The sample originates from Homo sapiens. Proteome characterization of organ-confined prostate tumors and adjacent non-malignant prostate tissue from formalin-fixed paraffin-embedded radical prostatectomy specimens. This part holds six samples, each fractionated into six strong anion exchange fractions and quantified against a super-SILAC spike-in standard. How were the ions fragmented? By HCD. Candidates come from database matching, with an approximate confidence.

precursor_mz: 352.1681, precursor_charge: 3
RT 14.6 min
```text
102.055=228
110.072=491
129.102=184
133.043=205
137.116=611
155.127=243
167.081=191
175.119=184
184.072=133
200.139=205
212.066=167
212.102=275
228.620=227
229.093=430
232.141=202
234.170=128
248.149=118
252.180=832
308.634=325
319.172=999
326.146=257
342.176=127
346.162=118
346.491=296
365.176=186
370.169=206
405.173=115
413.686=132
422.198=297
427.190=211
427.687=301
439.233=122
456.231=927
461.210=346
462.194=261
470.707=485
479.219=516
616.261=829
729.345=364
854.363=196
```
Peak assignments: 175.119 y1 | 232.141 y2 | 319.172 y3 | 456.231 y4 | 228.620 y4++ | 616.261 y5 | 308.634 y5++ | 729.345 y6 | 365.176 y6++ | 422.198 y7++ | 479.219 y8++ | 212.102 b2 | 326.146 b3 | 439.233 b4 | 413.686 y7-NH3++ | 470.707 y8-NH3++ | 346.162 precursor-H2O+++ | 346.491 precursor-NH3+++ | 229.093 int. NN | 342.176 int. NNL | 110.072 immonium H | 133.043 immonium C(cam)
Proposed sequence: PNNLC[Carbamidomethyl]HSGR (99%)
Modifications: carbamidomethylation on C5 | Formula: C41H67N17O14S | Mass error: +4.8 ppm | Explained intensity: 63% | Order taken from the database: none